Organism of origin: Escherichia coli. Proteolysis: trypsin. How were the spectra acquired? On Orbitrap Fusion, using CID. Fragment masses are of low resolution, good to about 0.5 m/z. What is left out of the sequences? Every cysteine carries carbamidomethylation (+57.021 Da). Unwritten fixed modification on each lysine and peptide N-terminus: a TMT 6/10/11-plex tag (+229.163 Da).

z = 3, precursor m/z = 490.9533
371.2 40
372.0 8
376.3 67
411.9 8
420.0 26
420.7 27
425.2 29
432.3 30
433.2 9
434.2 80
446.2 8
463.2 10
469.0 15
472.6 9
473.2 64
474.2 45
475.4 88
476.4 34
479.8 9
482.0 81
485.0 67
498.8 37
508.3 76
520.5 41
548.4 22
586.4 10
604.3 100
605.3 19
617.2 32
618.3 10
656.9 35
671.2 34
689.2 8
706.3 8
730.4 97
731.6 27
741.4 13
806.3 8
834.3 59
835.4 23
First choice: SDGQLHEVK - 99%
Modifications: only the fixed ones | Formula: C58[13C]8H109N15[15N]2O20 | Error: +9.3 ppm | Explained intensity: 60% | Backbone bonds with an ion: 6 of 8 | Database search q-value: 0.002 | Source protein: Uncharacterized HTH-type transcriptional regulator YafC (yafC, P30864) | Species: Escherichia coli | Precursor neutral mass: 1469.838 Da
Peaks accounted for: y4^2+ (371.2); y1 (376.3); b6-H2O^2+ (425.2); b2 (432.3); b2 iso1 (433.2); b6^2+ (434.2); y2 (475.4); y2 iso1 (476.4); precursor-H2O^3+ (485.0); b7^2+ (498.8); y7^2+ (520.5); b8^2+ (548.4); y3-H2O (586.4); y3 (604.3); y3 iso1 (605.3); b4 (617.2); b4 iso1 (618.3); b5 (730.4); b5 iso1 (731.6); y4 (741.4)